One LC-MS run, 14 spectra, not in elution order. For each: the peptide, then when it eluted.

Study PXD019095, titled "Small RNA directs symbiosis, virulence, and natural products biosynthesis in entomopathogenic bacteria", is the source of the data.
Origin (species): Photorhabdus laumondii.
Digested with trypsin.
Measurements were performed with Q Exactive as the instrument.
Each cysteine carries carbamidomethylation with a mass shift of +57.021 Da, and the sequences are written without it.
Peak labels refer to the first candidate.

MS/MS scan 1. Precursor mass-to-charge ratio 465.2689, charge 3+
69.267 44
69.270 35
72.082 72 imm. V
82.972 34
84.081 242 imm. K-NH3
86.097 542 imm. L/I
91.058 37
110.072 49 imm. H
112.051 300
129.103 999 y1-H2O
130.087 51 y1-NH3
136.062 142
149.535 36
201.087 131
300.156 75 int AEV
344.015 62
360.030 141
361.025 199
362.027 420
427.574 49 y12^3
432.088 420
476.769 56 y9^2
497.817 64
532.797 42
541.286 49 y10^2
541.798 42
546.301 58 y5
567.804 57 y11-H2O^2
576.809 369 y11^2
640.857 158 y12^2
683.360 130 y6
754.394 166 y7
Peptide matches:
1. IKAEVVAHGRGEK [99%]
RT (min): 9.9

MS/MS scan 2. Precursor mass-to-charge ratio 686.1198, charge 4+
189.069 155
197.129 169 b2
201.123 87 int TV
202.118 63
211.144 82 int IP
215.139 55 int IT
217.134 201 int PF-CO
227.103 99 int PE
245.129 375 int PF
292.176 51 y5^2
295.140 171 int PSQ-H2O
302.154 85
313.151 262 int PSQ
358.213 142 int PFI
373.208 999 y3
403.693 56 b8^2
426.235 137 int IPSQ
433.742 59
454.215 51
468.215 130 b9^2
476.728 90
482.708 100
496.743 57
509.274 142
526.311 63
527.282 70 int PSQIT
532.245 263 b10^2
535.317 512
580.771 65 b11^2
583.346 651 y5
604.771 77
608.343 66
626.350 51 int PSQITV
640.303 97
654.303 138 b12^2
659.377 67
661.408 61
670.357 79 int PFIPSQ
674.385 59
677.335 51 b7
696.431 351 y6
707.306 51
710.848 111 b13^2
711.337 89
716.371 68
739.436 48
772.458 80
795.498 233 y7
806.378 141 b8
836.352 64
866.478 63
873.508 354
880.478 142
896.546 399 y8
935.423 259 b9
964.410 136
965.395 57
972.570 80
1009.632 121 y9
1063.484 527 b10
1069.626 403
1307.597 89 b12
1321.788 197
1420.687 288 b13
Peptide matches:
1. VPAHTGNEEQPFIPSQITVLPIPEK [99%]
RT (min): 60.8

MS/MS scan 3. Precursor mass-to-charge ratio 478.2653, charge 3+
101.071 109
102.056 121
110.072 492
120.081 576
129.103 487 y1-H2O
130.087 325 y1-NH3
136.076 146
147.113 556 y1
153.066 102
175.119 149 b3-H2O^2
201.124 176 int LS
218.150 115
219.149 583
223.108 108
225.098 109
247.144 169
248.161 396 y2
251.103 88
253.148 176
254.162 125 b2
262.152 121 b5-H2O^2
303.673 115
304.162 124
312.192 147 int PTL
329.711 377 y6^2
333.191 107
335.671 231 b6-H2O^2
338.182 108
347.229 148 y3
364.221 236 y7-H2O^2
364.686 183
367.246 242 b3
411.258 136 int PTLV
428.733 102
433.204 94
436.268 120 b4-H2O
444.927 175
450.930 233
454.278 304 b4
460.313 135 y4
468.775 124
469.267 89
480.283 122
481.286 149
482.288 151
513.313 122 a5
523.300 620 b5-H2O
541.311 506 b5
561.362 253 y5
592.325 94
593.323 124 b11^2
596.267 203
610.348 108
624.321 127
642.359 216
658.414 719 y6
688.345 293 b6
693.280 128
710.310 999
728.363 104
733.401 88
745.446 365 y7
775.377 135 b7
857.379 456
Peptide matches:
1. RPLSSM[Oxidation]SPTLVTK [99%]
RT (min): 20.5

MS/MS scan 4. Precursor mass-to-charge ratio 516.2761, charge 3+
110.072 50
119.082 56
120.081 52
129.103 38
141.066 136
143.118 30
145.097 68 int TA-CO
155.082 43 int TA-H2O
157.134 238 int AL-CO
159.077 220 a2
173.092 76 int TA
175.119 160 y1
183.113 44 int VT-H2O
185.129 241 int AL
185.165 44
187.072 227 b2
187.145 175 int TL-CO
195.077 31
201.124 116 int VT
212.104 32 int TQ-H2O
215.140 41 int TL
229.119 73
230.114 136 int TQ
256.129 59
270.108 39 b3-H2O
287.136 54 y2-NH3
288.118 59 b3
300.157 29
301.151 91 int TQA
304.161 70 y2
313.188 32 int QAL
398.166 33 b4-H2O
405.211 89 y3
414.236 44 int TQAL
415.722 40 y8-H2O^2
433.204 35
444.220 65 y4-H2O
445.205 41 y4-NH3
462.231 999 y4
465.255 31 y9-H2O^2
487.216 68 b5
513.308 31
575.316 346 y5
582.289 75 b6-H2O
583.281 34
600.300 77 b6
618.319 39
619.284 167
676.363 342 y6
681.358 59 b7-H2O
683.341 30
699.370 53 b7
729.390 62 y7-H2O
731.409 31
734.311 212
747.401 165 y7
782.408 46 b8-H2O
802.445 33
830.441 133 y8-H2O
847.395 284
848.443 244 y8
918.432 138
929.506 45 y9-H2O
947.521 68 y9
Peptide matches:
1. GETQALVTATLGTER [99%]
RT (min): 39.5

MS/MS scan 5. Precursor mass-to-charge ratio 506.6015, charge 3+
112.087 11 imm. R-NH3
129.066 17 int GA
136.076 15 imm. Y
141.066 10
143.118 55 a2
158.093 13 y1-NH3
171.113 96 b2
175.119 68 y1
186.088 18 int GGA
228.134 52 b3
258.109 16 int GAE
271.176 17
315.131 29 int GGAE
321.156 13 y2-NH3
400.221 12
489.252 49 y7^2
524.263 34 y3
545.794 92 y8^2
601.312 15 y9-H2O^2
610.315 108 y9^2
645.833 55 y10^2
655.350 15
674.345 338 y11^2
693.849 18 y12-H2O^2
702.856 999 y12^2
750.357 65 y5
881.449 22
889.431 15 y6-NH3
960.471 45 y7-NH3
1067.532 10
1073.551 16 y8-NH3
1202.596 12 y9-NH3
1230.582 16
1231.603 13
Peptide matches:
1. LGGAEIARPEWYR [99%]
RT (min): 34.3

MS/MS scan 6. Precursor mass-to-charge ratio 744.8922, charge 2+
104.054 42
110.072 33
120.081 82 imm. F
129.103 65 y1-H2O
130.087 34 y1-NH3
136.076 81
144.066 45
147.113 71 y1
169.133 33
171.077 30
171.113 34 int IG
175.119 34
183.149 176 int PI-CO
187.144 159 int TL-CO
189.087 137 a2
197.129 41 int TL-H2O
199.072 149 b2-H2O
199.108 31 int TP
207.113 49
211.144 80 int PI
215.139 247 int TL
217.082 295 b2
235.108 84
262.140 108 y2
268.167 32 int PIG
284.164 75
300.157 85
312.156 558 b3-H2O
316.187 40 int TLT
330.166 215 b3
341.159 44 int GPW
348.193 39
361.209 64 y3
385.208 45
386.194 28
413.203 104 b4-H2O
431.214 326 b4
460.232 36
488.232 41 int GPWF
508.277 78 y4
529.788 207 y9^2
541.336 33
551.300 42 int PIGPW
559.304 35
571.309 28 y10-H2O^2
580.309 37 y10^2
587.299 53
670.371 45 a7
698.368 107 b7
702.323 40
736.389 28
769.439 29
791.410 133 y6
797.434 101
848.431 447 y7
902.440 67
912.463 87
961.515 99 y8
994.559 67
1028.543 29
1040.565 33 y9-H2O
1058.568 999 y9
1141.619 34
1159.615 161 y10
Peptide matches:
1. DTLTPIGPWFVDK [99%]
RT (min): 66.0

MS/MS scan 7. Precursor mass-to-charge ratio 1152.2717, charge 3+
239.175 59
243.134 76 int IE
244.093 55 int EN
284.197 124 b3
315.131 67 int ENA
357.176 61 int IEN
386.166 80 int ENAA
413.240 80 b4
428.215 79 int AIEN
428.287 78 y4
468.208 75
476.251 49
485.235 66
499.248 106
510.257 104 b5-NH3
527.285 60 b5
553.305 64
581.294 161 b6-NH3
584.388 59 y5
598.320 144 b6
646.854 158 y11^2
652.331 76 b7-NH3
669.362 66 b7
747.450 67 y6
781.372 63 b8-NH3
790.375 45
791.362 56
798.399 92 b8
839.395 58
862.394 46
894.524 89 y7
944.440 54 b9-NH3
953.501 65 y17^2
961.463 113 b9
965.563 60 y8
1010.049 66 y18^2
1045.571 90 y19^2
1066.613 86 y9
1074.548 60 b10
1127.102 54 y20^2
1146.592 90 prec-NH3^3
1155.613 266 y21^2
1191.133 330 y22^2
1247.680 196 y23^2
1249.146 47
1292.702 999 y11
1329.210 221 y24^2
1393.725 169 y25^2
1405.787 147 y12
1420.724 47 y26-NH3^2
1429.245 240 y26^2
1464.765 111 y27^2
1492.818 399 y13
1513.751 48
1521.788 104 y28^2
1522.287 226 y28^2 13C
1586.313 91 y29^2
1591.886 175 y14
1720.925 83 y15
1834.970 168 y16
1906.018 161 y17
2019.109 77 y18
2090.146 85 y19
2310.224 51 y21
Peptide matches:
1. VAIENAAEYIAGYALANEVSLPETAFYRPAIK [99%]
RT (min): 76.9

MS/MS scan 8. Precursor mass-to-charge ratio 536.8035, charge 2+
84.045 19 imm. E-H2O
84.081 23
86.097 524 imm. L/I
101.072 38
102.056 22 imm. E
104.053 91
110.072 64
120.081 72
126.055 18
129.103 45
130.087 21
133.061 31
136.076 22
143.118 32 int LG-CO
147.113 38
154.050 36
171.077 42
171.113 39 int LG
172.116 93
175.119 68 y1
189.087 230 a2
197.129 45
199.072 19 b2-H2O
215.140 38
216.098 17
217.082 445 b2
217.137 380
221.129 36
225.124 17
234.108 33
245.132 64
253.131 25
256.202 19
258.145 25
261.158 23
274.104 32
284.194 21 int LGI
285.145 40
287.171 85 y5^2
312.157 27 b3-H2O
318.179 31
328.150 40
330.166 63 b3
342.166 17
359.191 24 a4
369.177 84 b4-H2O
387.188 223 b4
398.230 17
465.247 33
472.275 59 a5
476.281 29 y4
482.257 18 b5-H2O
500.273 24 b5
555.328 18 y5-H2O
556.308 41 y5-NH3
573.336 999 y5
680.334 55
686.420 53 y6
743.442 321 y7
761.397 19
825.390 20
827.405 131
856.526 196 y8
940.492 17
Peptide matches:
1. SELGIPTSIR [99%]
Likely also present: MIFSQFGNK (2+, m/z 536.27): y1 (147.11), b2 (245.13), y2 (261.16), y3 (318.18), y4 (465.25), y6 (680.33), y7 (827.41), y8 (940.49)
RT (min): 38.6

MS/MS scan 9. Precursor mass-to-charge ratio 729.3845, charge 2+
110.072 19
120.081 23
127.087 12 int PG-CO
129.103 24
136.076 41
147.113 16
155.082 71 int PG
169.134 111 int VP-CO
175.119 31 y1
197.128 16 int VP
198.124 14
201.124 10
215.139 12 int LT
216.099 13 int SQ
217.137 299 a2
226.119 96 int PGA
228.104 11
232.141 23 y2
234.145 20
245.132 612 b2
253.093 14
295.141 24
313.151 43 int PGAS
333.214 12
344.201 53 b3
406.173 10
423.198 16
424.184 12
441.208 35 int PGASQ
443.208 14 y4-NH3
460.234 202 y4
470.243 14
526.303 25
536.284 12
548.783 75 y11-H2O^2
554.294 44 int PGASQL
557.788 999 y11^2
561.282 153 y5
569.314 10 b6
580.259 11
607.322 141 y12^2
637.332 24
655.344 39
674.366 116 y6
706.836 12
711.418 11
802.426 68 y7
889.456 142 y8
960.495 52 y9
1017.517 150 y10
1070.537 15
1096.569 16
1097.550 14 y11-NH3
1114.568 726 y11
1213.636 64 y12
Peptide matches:
1. LMVPGASQLTPMGR [99%]
RT (min): 47.1

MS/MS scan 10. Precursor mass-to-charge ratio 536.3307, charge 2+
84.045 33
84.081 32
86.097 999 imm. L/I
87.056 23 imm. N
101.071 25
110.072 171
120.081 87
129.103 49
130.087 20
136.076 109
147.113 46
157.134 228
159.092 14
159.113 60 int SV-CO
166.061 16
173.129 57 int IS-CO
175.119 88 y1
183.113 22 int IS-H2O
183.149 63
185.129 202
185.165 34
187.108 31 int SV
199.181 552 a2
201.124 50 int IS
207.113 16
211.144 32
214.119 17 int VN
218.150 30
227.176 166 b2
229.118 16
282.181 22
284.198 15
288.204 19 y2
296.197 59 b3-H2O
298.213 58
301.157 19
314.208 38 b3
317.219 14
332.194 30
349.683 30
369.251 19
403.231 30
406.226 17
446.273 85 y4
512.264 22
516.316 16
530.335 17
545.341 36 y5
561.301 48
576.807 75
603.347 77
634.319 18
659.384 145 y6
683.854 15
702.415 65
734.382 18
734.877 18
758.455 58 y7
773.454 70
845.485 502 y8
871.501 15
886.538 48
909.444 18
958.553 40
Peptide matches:
1. LISVNVGTLR [99%]
RT (min): 41.8

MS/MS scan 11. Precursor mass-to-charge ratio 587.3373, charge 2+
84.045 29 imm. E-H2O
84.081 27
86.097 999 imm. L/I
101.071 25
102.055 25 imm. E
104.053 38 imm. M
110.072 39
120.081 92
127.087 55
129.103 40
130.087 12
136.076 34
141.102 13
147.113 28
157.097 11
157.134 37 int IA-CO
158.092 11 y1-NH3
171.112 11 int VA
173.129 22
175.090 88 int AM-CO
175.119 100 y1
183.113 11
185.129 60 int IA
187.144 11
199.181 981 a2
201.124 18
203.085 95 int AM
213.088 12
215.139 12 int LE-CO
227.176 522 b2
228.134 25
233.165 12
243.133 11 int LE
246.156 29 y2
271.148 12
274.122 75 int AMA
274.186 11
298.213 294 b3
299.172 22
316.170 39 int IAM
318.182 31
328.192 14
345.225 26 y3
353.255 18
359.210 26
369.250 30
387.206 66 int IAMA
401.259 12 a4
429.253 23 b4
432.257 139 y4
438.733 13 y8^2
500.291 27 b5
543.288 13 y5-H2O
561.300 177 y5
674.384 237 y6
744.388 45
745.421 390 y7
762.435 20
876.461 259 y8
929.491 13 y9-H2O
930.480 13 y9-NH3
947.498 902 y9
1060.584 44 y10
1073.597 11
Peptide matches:
1. LIAMALESVAR [99%]
RT (min): 49.0

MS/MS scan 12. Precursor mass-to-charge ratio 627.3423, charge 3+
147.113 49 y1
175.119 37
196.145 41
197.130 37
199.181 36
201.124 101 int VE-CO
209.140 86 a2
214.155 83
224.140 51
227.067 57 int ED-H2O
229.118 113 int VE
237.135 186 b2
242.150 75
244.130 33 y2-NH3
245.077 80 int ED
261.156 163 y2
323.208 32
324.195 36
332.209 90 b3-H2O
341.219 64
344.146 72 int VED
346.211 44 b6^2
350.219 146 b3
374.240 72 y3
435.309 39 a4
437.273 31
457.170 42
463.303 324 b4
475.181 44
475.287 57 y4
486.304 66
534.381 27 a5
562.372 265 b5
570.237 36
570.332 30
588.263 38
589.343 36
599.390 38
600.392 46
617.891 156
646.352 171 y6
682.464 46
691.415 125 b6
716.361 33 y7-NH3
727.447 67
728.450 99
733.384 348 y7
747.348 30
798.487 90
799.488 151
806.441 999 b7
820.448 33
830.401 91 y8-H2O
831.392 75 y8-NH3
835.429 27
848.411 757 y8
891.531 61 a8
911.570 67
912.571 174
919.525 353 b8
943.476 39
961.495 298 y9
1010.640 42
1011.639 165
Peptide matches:
1. HVLIVEDIIDSGNTLNK [99%]
RT (min): 56.0

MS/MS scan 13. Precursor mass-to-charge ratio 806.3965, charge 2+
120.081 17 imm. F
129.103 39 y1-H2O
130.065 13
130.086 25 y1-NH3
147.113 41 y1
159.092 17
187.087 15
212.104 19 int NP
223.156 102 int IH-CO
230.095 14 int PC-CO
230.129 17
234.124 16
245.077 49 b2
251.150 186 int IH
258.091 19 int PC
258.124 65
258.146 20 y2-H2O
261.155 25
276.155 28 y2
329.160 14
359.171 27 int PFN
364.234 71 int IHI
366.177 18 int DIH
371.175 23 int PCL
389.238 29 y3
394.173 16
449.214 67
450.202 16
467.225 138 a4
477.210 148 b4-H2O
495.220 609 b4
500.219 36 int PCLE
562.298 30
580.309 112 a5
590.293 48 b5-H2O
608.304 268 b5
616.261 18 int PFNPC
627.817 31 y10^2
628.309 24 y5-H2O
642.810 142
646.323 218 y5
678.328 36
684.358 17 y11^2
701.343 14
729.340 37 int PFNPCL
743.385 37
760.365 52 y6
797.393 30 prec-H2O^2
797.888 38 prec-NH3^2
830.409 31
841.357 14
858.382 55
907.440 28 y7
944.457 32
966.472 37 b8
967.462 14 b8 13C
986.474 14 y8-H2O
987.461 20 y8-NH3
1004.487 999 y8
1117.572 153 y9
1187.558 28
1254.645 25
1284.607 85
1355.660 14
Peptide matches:
1. EDIHIPFNPCLEK [99%]
RT (min): 46.2

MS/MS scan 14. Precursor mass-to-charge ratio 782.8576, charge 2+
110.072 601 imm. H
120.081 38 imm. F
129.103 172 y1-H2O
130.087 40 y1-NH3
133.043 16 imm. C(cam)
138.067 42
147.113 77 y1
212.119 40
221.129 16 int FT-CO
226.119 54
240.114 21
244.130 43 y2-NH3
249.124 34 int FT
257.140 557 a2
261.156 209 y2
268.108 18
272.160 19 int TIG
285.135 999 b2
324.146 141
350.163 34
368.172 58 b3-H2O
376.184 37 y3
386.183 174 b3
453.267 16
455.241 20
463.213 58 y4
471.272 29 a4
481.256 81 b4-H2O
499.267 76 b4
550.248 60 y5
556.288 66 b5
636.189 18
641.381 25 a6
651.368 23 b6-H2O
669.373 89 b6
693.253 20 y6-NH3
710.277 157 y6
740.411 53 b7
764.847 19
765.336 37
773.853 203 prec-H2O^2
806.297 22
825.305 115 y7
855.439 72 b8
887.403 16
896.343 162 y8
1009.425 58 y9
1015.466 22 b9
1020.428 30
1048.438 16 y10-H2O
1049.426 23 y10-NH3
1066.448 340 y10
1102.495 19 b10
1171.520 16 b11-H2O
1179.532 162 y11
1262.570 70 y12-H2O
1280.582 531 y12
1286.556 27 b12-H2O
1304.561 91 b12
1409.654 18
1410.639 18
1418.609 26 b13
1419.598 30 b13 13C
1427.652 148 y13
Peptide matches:
1. HFTIGLADCSSDNK [99%]
RT (min): 29.3